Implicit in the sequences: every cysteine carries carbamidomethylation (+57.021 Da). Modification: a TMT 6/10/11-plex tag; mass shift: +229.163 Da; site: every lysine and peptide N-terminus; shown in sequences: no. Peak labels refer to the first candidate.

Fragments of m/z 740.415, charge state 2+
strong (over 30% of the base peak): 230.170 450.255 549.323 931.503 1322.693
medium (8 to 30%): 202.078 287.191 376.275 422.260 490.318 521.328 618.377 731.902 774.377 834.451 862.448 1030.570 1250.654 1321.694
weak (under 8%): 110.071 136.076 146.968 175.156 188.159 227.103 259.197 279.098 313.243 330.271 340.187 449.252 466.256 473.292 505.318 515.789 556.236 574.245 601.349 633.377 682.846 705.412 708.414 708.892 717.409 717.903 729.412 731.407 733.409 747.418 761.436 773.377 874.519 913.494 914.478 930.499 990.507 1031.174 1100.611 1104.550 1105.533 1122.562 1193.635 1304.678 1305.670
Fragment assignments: [(376.275, "y1 +K"), (490.318, "y2 +N"), (618.377, "y3 +Q"), (747.418, "y4 +E"), (834.451, "y5 +S"), (931.503, "y6 +P"), (466.256, "y6²⁺"), (1030.570, "y7 +V"), (515.789, "y7²⁺"), (1193.635, "y8 +Y"), (287.191, "b1 +G"), (450.255, "b2 +Y"), (549.323, "b3 +V"), (733.409, "b5 +PS"), (862.448, "b6 +E"), (990.507, "b7 +Q"), (1104.550, "b8 +N"), (473.292, "y2-NH3"), (601.349, "y3-NH3"), (729.412, "y4-H2O"), (913.494, "y6-H2O"), (914.478, "y6-NH3"), (259.197, "a1"), (422.260, "a2"), (521.328, "a3"), (705.412, "a5"), (731.407, "precursor-H2O²⁺"), (731.902, "precursor-NH3²⁺"), (556.236, "internal PSEQN"), (136.076, "imm. Y"), (230.170, "intact tag")]
Leading candidate: GYVPSEQNK
Probability correct: 0.99
Chemical formula: C60[13C]8H108N14[15N]2O20
Matched intensity: 73%
Backbone bonds with an ion: 8 of 8
Observed mass: 1478.815 Da

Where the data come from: Biological source: Chryseobacterium sp. P567. Conditions of this sample: strain: WX1; material: cells; time: 24 h; medium: doxycycline degradation medium. Protease used: trypsin. Instrument: Orbitrap Exploris 480 (fragmentation by HCD).